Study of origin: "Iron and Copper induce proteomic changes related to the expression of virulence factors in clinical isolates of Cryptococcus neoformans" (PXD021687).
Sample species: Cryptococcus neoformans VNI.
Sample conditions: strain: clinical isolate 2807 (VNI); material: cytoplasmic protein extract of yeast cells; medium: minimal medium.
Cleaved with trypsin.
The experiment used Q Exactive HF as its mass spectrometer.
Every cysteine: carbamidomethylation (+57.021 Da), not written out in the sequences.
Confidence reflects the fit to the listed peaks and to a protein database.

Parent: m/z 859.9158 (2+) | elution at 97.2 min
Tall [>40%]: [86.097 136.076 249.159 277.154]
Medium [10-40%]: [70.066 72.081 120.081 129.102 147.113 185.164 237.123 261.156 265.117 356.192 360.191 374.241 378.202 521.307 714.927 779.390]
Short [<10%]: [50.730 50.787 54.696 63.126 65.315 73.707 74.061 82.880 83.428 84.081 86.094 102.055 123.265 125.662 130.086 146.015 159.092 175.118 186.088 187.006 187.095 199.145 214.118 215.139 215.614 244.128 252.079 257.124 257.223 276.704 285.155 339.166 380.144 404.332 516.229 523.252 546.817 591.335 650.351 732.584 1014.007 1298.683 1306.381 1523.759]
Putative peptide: LYTYDANVEEFINK (firm, 99%)
Modifications: none
Elemental formula: C79H115N17O26
Mass error: -1.7 ppm
Share of listed intensity explained: 76%
Species: Cryptococcus neoformans
Order not shown by the fragments: L1-Y2, Y4-V8
Matched peaks:
* 72.08 = imm. V
* 74.06 = imm. T
* 84.08 = imm. K-17
* 86.10 = imm. L/I
* 102.06 = imm. E
* 120.08 = imm. F
* 129.10 = y(1)-18
* 130.09 = y(1)-17
* 136.08 = imm. Y
* 147.11 = y(1)
* 186.09 = int. AN
* 214.12 = int. NV
* 237.12 = int. YT-28
* 244.13 = y(2)-17
* 249.16 = a(2)
* 261.16 = y(2)
* 265.12 = int. YT
* 277.15 = b(2)
* 285.16 = int. ANV
* 360.19 = b(3)-18
* 374.24 = y(3)
* 378.20 = b(3)
* 380.14 = int. TYD
* 521.31 = y(4)
* 523.25 = b(4)-18
* 650.35 = y(5)
* 779.39 = y(6)